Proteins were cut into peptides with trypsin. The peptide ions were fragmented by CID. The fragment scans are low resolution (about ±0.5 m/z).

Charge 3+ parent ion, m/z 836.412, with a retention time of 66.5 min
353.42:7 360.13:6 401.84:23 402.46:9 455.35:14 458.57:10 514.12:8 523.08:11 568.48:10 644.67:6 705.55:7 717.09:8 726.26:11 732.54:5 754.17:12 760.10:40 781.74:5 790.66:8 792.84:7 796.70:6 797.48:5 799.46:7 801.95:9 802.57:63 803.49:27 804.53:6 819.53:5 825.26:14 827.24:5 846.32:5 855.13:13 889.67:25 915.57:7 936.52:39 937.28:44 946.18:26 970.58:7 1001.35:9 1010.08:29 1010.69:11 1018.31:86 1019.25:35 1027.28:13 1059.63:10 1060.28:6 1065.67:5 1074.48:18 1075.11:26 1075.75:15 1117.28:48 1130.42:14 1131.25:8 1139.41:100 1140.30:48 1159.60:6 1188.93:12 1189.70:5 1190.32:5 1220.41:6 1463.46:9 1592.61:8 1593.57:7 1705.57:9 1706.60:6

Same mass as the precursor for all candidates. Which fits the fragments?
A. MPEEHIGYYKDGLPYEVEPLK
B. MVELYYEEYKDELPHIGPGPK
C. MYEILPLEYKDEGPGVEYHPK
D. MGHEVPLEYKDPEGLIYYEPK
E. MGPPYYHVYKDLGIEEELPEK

B

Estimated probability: 99%
Ions assigned:
- 455.35: y5
- 568.48: y6
- 705.55: y7
- 353.42: y7^2
- 802.57: y8
- 401.84: y8^2
- 915.57: y9
- 458.57: y9^2
- 523.08: y10^2
- 1159.60: y11
- 644.67: y12^2
- 726.26: y13^2
- 790.66: y14^2
- 855.13: y15^2
- 936.52: y16^2
- 1018.31: y17^2
- 1074.48: y18^2
- 1139.41: y19^2
- 760.10: y19^3
- 1188.93: y20^2
- 792.84: y20^3
- 360.13: b3
- 799.46: b6
- 1220.41: b9
- 1463.46: b11
- 732.54: b11^2
- 1592.61: b12
- 796.70: b12^2
- 1705.57: b13
- 970.58: b15^2
- 1027.28: b16^2
- 1065.67: y18-H2O^2
- 717.09: y13-H2O^2 or y18^3
- 803.49: y8 iso1
- 1593.57: b12 iso1
- 1706.60: b13 iso1